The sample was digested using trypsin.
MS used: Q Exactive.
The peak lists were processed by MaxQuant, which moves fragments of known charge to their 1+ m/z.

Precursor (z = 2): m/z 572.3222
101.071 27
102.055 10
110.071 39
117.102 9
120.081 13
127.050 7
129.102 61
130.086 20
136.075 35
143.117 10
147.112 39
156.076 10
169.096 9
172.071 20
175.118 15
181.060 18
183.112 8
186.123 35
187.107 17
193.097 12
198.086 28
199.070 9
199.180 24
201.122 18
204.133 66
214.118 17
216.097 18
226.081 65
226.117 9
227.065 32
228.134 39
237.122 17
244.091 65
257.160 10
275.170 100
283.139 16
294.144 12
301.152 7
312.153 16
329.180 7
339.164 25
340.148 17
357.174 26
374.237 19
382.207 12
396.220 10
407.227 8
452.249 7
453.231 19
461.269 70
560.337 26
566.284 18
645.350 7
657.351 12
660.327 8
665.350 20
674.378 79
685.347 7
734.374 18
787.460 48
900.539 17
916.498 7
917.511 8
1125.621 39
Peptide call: QDIINVSVAGK 0.99
Modified residues: none | Formula: C49H86N14O17 | Theoretical neutral mass: 1142.6295 Da | Error: +0.3 ppm | Intensity explained: 67% | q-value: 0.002
Peak identities: 101.071 [a1] | 129.102 [y1-H2O] | 130.086 [y1-NH3] | 147.112 [y1] | 186.123 [y2-H2O] | 187.107 [y2-NH3] | 204.133 [y2] | 214.118 [internal NV] | 216.097 [a2] | 226.081 [b2-H2O] | 227.065 [b2-NH3] | 228.134 [internal IN] | 244.091 [b2] | 257.160 [y3-H2O] | 275.170 [y3] | 329.180 [a3] | 339.164 [b3-H2O] | 340.148 [b3-NH3] | 357.174 [b3] | 374.237 [y4] | 452.249 [b4-H2O] | 453.231 [b4-NH3] | 461.269 [y5] | 560.337 [y6] | 566.284 [b5-H2O] | 657.351 [y7-NH3] | 665.350 [b6-H2O] | 674.378 [y7] | 787.460 [y8] | 900.539 [y9]